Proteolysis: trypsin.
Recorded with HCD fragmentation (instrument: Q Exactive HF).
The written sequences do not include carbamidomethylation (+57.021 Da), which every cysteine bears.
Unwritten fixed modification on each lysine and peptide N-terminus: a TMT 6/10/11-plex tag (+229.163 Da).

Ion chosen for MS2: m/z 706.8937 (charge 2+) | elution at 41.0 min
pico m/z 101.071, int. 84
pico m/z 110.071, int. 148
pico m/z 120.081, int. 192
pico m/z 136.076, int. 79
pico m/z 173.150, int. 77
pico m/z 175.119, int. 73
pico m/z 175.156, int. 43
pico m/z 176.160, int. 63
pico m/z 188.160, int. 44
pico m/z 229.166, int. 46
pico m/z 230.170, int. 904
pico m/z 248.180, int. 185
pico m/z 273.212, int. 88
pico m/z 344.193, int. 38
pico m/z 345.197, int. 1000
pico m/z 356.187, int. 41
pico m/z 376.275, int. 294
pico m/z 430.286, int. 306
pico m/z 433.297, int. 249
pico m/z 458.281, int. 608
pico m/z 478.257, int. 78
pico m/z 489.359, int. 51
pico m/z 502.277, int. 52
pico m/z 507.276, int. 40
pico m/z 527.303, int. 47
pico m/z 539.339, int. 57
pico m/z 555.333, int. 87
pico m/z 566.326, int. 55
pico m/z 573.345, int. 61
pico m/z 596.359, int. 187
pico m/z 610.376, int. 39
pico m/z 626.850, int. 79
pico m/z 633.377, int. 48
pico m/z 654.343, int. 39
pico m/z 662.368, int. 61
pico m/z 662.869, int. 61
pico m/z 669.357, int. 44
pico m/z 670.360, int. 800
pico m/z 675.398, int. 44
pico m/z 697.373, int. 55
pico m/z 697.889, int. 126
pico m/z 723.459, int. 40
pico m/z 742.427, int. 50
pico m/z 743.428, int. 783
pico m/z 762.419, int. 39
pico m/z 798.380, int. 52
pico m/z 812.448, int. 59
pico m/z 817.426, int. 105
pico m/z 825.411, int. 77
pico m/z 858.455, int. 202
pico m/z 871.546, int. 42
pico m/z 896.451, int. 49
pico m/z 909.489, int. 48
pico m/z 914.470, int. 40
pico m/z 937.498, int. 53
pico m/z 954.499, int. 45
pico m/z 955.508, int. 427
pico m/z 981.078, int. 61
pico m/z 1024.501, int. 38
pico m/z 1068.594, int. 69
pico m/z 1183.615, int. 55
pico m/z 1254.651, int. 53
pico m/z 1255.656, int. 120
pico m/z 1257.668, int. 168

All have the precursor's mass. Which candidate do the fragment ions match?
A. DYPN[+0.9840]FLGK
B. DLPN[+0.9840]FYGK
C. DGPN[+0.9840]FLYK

Option B, DLPN[+0.9840]FYGK. The b and y ions that match come to 4 for A, 13 for B and 4 for C.

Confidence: 99%
Assigned peaks:
120.081 → immonium F
136.076 → immonium Y
230.170 → intact tag
345.197 → b1
376.275 → y1
430.286 → a2
433.297 → y2
458.281 → b2
478.257 → y6 2+
555.333 → b3
596.359 → y3
670.360 → b4
697.889 → parent-H2O 2+
743.428 → y4
817.426 → b5
858.455 → y5
955.508 → y6
1068.594 → y7